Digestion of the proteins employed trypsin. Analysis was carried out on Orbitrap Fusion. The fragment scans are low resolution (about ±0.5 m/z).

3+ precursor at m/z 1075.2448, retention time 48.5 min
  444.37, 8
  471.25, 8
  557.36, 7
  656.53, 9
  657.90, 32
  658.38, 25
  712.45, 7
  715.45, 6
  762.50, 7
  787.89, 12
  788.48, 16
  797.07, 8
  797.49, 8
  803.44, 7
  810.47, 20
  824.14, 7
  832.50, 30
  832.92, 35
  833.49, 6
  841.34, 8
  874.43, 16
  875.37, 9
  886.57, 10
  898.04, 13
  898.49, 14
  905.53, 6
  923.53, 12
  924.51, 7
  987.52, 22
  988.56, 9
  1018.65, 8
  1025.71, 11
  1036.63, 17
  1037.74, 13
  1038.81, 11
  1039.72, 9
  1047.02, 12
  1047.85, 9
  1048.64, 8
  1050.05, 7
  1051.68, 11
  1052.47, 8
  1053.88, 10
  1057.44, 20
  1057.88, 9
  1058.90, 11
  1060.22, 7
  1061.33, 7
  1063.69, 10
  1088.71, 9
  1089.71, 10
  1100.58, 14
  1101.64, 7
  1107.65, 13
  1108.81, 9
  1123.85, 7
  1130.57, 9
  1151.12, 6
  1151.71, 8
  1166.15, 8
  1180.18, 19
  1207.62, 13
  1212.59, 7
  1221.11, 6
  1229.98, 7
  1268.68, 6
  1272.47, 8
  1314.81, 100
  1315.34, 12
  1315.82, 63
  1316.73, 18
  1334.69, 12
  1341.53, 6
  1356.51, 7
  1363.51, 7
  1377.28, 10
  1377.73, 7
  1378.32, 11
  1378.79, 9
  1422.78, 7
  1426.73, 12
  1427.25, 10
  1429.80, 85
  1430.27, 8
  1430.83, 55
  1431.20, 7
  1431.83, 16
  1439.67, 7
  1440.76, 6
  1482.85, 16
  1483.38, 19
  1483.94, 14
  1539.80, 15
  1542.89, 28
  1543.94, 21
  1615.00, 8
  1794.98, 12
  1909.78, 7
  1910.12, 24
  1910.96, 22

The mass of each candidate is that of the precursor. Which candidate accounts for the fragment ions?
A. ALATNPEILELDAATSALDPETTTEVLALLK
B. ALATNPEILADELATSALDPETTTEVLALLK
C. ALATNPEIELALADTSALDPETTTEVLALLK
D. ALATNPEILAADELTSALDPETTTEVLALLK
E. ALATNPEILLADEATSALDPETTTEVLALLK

E: ALATNPEILLADEATSALDPETTTEVLALLK.

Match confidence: high, 99%
Peak annotations: y4 (444.37), b5 (471.25), y5 (557.36), y6 (656.53), y12²⁺ (657.90), y13²⁺ (715.45), b15²⁺ (762.50), b16-H2O²⁺ (797.07), b8 (810.47), b17-H2O²⁺ (832.92), y8 (886.57), b18²⁺ (898.04), b9-H2O (905.53), b9 (923.53), b9 isotope (924.51), y9 (987.52), y9 isotope (988.56), b10-H2O (1018.65), b10 (1036.63), b10 isotope (1037.74), y20-H2O²⁺ (1050.05), y10 (1088.71), b11-H2O (1089.71), b11 (1107.65), b11 isotope (1108.81), y22²⁺ (1151.12), y23²⁺ (1207.62), y12 (1314.81), y26²⁺ (1377.28), b14 (1422.78), y13 (1429.80), b29²⁺ (1482.85), b30²⁺ (1539.80), y14 (1542.89), y14 isotope (1543.94), b18 (1794.98), b19 (1910.12), b19 isotope (1910.96)